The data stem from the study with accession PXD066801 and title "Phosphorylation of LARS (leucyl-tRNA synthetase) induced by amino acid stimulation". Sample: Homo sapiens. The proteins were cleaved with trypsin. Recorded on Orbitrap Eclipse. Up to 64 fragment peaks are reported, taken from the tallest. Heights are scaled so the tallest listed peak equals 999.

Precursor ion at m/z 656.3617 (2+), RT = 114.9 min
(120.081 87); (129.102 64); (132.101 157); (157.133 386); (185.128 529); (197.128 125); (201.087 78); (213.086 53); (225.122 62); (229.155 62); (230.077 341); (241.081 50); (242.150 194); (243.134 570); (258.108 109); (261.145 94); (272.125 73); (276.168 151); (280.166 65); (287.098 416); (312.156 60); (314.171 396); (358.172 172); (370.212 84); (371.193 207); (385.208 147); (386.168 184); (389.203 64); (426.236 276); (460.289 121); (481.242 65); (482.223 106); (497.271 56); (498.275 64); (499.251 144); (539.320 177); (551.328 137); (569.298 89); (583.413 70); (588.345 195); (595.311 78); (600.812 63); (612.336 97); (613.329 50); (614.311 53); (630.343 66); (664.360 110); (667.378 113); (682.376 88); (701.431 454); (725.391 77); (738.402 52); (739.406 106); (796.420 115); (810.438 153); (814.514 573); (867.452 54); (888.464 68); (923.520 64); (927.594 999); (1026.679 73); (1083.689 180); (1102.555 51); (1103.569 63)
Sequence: ALEAPSIQIQEL
Confidence: 0.99
Modifications: none; Formula: C58H98N14O20; Monoisotopic mass: 1310.7082 Da; Precursor error: +0.5 ppm; From protein: SCY1-like protein 2 (SCYL2, Q6P3W7); Position in protein: 456-467; Species: Homo sapiens; Observed mass: 1310.709 Da
Fragment annotation: 132.101 -> y1 | 261.145 -> y2 | 389.203 -> y3 | 630.343 -> y5 | 185.128 -> b2 | 314.171 -> b3 | 385.208 -> b4 | 569.298 -> b6 | 682.376 -> b7 | 810.438 -> b8 | 923.520 -> b9 | 243.134 -> y2-H2O | 371.193 -> y3-H2O | 612.336 -> y5-H2O | 613.329 -> y5-NH3 | 664.360 -> b7-H2O | 157.133 -> a2 | 426.236 -> internal PSIQ | 499.251 -> internal QIQE | 539.320 -> internal PSIQI | 667.378 -> internal PSIQIQ